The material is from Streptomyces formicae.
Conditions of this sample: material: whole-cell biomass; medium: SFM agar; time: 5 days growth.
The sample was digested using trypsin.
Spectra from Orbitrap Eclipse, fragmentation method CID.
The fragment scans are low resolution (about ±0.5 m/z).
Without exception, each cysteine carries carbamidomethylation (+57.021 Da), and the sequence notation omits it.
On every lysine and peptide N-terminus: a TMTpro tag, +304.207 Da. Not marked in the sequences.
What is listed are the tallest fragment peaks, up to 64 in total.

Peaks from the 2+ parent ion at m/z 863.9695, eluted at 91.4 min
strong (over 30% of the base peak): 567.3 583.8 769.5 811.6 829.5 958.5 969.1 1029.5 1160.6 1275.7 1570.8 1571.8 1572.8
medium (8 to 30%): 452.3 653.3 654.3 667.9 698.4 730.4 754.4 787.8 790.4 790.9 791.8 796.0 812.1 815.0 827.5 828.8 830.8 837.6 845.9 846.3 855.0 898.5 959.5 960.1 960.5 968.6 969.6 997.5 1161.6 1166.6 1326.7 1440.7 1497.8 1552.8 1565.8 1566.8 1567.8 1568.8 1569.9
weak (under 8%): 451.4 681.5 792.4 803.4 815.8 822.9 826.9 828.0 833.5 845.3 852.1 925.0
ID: FDYVEAPAELLR (99%)
Modified residues: only the fixed ones
Formula: C74[13C]7H124N16[15N]2O23
Monoisotopic mass: 1725.9262 Da
Precursor error: -1.0 ppm
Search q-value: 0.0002
Precursor neutral mass: 1725.924 Da
Peak labels:
452.3,b1+
567.3,b2+
681.5,y6-NH3+
698.4,y6+
730.4,b3+
769.5,y7+
829.5,b4+
855.0,prec-H2O++
898.5,y8+
958.5,b5+
959.5,b5+ iso1
997.5,y9+
1029.5,b6+
1160.6,y10+
1161.6,y10+ iso1
1275.7,y11+
1326.7,b9+
1552.8,b11+